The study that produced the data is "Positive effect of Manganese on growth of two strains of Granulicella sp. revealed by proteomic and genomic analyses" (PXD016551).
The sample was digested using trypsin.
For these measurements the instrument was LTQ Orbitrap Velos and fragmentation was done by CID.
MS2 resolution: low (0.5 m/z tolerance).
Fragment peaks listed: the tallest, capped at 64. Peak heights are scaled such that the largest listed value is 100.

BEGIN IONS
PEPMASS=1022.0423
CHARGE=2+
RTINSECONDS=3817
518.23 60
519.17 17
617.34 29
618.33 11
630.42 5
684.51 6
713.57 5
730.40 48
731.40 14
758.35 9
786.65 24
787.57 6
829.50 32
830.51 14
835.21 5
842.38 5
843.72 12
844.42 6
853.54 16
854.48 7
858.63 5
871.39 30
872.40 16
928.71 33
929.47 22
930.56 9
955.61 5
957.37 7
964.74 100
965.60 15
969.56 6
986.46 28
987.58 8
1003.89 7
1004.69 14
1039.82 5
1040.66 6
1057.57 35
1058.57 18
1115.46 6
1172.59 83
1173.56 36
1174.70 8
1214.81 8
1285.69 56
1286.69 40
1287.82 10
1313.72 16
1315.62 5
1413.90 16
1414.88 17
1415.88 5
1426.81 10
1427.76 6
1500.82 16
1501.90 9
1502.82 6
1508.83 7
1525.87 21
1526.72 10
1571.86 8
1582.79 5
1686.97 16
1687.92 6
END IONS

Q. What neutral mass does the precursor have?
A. M = (m/z − 1.00728) × 2 = 2042.070 Da.

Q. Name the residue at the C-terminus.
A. R = arginine.

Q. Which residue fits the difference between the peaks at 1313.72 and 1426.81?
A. Here the gap is 113.09, a match for leucine or isoleucine (L/I) with its residue mass of 113.08.

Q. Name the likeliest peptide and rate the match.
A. DAGIDASKIDEVVLVGGQTR
Confidence in the match: 0.99

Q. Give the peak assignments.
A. 518.23 y(5); 617.34 y(6); 730.40 y(7); 829.50 y(8); 1057.57 y(10); 1172.59 y(11); 1285.69 y(12); 1413.90 y(13); 1500.82 y(14); 1571.86 y(15); 786.65 y(15)++; 1686.97 y(16); 844.42 y(16)++; 964.74 y(19)++; 630.42 b(7); 758.35 b(8); 871.39 b(9); 986.46 b(10); 1115.46 b(11); 1313.72 b(13); 1426.81 b(14); 1525.87 b(15); 1582.79 b(16); 1040.66 y(10)-NH3; 955.61 y(19)-H2O++; 853.54 b(9)-H2O; 969.56 b(10)-NH3; 1508.83 b(15)-NH3; 928.71 y(9) or y(18)++; 519.17 y(5) 13C; 618.33 y(6) 13C; 731.40 y(7) 13C; 830.51 y(8) 13C; 872.40 b(9) 13C; 987.58 b(10) 13C; 1058.57 y(10) 13C; 1173.56 y(11) 13C; 1286.69 y(12) 13C; 1414.88 y(13) 13C; 1427.76 b(14) 13C; 1501.90 y(14) 13C; 1526.72 b(15) 13C; 1687.92 y(16) 13C

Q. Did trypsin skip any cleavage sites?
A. 1 found, after K8.

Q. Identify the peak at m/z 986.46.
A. m/z 986.46 = b(10); the first 10 residues (DAGIDASKID), charge 1+.

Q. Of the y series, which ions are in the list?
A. y5, y6, y7, y8, y10, y11, y12, y13, y14, y15, y16 and y19.